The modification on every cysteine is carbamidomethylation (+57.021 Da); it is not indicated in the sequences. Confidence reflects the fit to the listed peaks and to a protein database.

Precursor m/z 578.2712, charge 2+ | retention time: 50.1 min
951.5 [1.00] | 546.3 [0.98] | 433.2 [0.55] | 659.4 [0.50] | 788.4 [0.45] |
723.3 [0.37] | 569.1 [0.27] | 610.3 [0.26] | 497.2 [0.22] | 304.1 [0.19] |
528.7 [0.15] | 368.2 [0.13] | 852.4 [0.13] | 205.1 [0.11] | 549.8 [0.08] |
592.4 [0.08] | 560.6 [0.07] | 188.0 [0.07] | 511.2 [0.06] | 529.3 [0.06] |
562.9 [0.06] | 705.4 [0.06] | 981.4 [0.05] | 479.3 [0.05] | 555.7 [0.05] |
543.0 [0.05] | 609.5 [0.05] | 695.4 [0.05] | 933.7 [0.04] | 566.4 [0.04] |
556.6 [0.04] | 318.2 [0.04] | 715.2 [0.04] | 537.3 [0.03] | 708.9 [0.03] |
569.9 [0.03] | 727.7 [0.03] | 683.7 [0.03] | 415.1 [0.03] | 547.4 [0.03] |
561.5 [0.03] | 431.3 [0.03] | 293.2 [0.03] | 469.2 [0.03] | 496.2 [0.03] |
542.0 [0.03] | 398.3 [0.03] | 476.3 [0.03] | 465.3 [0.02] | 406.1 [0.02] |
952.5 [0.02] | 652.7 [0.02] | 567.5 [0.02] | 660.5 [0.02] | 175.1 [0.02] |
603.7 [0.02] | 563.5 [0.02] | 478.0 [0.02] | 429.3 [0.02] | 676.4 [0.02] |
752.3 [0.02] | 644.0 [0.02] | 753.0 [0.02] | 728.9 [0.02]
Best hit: GM[Oxidation]YEIIEER - confident, 99%
Mods: oxidation on M2
Chemical formula: C49H78N12O18S
Theoretical neutral mass: 1154.5278 Da
Bonds covered: 8 of 8
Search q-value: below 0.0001
Precursor neutral mass: 1154.528 Da
Residues whose order the peaks leave open: none
Fragment matches: 175.1 (y1) | 205.1 (b2) | 304.1 (y2) | 368.2 (b3) | 433.2 (y3) | 469.2 (a4) | 476.3 (y7(2+)) | 479.3 (b4-H2O) | 497.2 (b4) | 529.3 (y4-NH3) | 546.3 (y4) | 547.4 (y4 isotope) | 549.8 (y8(2+)) | 569.1 (precursor-H2O(2+)) | 610.3 (b5) | 659.4 (y5) | 660.5 (y5 isotope) | 705.4 (b6-H2O) | 723.3 (b6) | 788.4 (y6) | 852.4 (b7) | 951.5 (y7) | 952.5 (y7 isotope) | 981.4 (b8)

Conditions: This one is from Staphylococcus aureus subsp. aureus str. Newman. For digestion, trypsin was used. Precursors were fragmented using CID. Fragment masses are of low resolution, good to about 0.5 m/z.